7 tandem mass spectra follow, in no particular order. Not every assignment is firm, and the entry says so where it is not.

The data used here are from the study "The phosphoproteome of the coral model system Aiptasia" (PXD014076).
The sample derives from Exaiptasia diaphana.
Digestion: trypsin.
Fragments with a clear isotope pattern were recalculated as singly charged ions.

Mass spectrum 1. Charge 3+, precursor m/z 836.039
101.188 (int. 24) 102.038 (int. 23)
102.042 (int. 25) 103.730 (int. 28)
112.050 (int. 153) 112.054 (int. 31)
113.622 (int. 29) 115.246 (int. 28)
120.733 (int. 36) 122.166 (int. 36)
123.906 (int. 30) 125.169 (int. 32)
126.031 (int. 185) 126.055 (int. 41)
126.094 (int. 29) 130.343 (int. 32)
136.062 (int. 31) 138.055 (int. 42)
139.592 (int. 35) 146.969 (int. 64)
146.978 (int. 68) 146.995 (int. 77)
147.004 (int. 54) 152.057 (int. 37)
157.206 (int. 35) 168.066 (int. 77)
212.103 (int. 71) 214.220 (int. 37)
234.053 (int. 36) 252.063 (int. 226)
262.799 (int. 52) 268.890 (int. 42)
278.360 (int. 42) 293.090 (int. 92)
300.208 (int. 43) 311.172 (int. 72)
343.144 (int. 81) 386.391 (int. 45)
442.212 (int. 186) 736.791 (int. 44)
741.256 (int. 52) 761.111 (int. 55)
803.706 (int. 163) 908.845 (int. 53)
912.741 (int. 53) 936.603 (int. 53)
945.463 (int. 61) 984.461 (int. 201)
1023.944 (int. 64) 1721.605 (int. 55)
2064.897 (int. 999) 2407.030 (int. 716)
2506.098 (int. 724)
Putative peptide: VPNMPSPDNSARQS(+79.97)PSNDNALSK - tentative, 45%; or VPNMPS(+79.97)PDNSARQSPSNDNALSK - speculative, 10%
Too few site-determining ions to place the modification firmly.
Neutral mass: 2505.095 Da
Peak labels for the first candidate: y9 (945.463), y19 (2064.897), y22 (2407.030), b3 (311.172), b4 (442.212), y19-18^2+ (1023.944), precursor (2506.098), internal-PNM (343.144)

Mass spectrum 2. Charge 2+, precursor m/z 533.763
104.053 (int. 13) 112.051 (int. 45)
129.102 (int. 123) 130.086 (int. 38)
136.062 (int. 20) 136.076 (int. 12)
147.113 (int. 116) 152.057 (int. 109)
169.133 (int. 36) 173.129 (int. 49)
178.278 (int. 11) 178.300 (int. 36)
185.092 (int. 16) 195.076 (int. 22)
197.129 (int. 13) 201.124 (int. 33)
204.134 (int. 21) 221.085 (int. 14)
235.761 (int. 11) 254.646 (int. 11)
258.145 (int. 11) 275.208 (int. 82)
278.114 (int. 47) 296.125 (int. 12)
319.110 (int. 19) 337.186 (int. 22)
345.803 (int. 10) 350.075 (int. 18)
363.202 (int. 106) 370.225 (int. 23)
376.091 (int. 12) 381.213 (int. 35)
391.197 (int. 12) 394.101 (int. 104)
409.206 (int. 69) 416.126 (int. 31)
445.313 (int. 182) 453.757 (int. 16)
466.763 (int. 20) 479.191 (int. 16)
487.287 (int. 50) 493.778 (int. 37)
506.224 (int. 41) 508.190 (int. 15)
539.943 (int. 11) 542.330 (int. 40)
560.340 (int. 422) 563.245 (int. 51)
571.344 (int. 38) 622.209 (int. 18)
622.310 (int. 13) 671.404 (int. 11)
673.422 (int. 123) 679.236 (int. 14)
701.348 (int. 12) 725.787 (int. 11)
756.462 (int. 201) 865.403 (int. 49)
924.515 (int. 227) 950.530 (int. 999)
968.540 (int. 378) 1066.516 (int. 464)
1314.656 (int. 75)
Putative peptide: (-17.03)-QT(+79.97)TIDGLKK - tentative, 60%; or (-17.03)-QTT(+79.97)IDGLKK - tentative, 40%
Too few site-determining ions to place the modification firmly.
Protein match: calcium/calmodulin-dependent protein kinase (A0A913XE59)
Neutral mass: 1065.511 Da
Peak labels for the first candidate: y1 (147.113), y2 (275.208), y4 (445.313), y5 (560.340), y6 (673.422), b3 (394.101), b5 (622.209), b6 (679.236), y1-18 (129.102), y1-17 (130.086), y5-18 (542.330), y7-18 (756.462), b2-98 (195.076), b3-98 (296.125), b3-18 (376.091), b4-98 (409.206), precursor (1066.516)

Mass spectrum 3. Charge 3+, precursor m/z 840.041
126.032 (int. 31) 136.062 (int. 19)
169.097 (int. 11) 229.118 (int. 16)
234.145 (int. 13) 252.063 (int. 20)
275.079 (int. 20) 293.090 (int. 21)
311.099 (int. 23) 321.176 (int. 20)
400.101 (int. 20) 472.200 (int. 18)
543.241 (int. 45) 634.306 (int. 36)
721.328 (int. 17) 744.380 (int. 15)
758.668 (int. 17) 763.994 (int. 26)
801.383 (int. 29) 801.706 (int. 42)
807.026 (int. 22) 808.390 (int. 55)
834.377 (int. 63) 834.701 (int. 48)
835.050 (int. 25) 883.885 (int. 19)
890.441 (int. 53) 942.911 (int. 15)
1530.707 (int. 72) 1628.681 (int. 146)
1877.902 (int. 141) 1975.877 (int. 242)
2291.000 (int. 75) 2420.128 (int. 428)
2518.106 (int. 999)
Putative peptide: LDENAPLHPTRQDS(+79.97)TEPSESSK - tentative, 50%; or LDENAPLHPTRQDST(+79.97)EPSESSK - speculative, 35%
Too few site-determining ions to place the modification firmly.
Protein match: Neurofascin/L1/NrCAM C-terminal domain-containing protein (A0A913XNR3)
Neutral mass: 2517.101 Da
Peak labels for the first candidate: y2 (234.145), y3 (321.176), y6 (634.306), y14 (1628.681), y17 (1975.877), b2 (229.118), b4 (472.200), b5 (543.241), b8 (890.441), b16^2+ (942.911), y14-98 (1530.707), y17-98 (1877.902), precursor-17^3+ (834.377), precursor (2518.106)

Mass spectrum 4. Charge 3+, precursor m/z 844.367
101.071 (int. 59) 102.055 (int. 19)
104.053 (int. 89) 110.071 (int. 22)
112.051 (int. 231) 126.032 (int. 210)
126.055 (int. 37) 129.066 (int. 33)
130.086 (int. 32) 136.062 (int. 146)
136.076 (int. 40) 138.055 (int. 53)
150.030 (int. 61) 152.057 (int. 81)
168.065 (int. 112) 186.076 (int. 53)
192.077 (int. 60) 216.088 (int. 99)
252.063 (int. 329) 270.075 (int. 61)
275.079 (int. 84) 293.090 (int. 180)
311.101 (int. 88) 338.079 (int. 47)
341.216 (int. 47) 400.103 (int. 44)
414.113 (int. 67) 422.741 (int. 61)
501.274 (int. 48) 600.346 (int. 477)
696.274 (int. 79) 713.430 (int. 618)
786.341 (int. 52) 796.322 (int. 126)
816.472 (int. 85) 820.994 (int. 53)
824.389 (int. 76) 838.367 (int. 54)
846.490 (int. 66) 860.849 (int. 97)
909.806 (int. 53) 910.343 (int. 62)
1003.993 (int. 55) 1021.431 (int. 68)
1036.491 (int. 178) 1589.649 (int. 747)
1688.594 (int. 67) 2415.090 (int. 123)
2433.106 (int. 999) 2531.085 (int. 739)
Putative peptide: RSTGVVIMPTGES(+79.97)DDEEDEEKK - good, 85%; or RSTGVVIMPT(+79.97)GESDDEEDEEKK - speculative, 5%
Too few site-determining ions to place the modification firmly.
Protein match: PRKC apoptosis WT1 regulator protein (A0A913XDH6)
Neutral mass: 2530.079 Da
Order not fixed by the main ion series: R1-V5, P9-D14, D15-K22
Peak labels for the first candidate: y8 (1021.431), b5 (501.274), b6 (600.346), b7 (713.430), b8^2+ (422.741), y1-17 (130.086), y12-98^2+ (696.274), y14-98 (1589.649), y15-98^2+ (860.849), precursor-18^3+ (838.367), precursor (2531.085), imm(E) (102.055), imm(M) (104.053)

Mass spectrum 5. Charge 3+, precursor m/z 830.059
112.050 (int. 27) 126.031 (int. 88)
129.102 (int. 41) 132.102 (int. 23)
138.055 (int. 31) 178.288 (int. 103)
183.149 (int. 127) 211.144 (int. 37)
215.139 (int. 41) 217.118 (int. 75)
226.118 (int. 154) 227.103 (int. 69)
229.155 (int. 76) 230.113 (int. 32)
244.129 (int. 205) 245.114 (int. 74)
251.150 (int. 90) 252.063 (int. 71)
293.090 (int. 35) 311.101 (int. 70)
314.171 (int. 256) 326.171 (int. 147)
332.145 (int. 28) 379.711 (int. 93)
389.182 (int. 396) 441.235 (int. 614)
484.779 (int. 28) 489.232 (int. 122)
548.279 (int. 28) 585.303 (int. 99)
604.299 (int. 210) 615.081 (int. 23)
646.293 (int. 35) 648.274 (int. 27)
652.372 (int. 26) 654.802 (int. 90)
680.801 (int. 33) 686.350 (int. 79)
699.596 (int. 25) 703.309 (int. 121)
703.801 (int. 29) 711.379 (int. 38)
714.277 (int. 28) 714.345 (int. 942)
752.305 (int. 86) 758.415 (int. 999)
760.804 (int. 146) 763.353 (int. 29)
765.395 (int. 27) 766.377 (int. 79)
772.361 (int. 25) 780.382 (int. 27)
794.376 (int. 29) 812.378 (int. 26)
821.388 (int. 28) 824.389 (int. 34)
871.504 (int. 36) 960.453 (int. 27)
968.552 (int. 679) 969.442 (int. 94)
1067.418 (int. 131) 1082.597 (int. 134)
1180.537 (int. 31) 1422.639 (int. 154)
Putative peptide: LHS(+79.97)GKSFDDPNQNPIPLNTASR - tentative, 55%; or LHSGKS(+79.97)FDDPNQNPIPLNTASR - speculative, 30%
Too few site-determining ions to place the modification firmly.
Neutral mass: 2487.155 Da
Peak labels for the first candidate: y5 (548.279), y7 (758.415), y7^2+ (379.711), y8 (871.504), y9 (968.552), y9^2+ (484.779), y10 (1082.597), y13^2+ (711.379), b2 (251.150), b9 (1067.418), b13^2+ (760.804), b9-98 (969.442), b11-98 (1180.537), b12-98^2+ (654.802), b13-98 (1422.639), b13-17^2+ (752.305), precursor-17^3+ (824.389)

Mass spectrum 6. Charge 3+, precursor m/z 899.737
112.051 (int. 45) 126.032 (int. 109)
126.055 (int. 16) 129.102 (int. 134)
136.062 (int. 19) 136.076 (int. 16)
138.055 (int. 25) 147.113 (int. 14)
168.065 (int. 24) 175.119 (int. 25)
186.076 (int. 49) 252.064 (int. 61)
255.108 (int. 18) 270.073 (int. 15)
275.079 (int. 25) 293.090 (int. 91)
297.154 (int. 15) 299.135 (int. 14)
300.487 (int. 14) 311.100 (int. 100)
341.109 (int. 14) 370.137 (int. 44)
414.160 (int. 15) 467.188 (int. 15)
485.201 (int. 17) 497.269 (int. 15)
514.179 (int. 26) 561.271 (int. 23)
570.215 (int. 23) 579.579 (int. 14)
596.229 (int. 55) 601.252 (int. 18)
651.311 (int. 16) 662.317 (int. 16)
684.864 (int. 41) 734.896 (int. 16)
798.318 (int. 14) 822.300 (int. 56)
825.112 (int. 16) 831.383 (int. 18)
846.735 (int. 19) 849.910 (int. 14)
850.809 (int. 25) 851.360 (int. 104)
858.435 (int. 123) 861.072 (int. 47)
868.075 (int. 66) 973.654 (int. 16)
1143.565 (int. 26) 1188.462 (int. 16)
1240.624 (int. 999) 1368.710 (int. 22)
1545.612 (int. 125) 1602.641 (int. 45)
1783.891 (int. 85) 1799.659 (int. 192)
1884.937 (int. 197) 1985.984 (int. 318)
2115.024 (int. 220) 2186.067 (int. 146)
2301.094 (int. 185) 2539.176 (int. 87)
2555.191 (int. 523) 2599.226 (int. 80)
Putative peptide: TS(+79.97)QDAETTSNDVKPPSTPVTPDMAK - tentative, 55%; or T(+79.97)SQDAETTSNDVKPPSTPVTPDMAK - tentative, 40%
Too few site-determining ions to place the modification firmly.
Neutral mass: 2696.189 Da
Peak labels for the first candidate: y1 (147.113), y5 (561.271), y6 (662.317), y8 (858.435), y11 (1143.565), y12 (1240.624), y13 (1368.710), y13^2+ (684.864), y17 (1783.891), y18 (1884.937), y19 (1985.984), y20 (2115.024), y21 (2186.067), y22 (2301.094), y1-18 (129.102), b3-98 (299.135), b4-98 (414.160), b5-98 (485.201)

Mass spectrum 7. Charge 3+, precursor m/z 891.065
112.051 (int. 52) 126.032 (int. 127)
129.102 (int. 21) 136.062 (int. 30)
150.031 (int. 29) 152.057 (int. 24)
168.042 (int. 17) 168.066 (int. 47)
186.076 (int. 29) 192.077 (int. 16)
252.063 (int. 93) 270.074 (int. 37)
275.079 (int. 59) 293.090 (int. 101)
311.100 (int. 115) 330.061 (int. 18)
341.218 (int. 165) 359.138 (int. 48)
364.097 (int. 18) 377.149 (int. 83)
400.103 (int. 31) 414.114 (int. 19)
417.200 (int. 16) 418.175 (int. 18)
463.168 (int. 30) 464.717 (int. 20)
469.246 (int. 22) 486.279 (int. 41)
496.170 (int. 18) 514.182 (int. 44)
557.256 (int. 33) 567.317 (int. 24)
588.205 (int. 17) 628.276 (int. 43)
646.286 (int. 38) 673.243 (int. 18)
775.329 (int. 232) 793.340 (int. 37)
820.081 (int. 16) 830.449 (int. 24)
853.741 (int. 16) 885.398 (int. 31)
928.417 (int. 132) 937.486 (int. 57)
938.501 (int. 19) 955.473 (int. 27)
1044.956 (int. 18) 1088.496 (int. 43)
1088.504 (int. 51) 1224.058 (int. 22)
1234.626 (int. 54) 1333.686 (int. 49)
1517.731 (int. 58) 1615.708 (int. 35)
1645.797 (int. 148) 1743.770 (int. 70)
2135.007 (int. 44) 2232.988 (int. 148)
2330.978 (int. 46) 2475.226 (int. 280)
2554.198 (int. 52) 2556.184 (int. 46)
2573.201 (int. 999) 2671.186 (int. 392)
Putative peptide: KSNRPPQEPAEVS(+79.97)DQPPS(+79.97)PEPPK - good, 90%
Protein match: cAMP-dependent protein kinase type II regulatory subunit (A0A913XKQ2)
Neutral mass: 2670.173 Da
Order not fixed by the main ion series: K1-R4, P5-E8, P9-E11, S13-D14, P16-S18, P19-E20, P21-K23
Peak labels: y3 (341.218), y5 (567.317), y8 (928.417), y8^2+ (464.717), b4 (486.279), b8 (937.486), b8^2+ (469.246), b11 (1234.626), b12 (1333.686), b14 (1615.708), b15 (1743.770), b20 (2330.978), y1-18 (129.102), y8-98 (830.449), b14-98 (1517.731), b15-98 (1645.797), b20-98 (2232.988), precursor-17^3+ (885.398), precursor (2671.186), internal-PPS(+79.97)PE (588.205)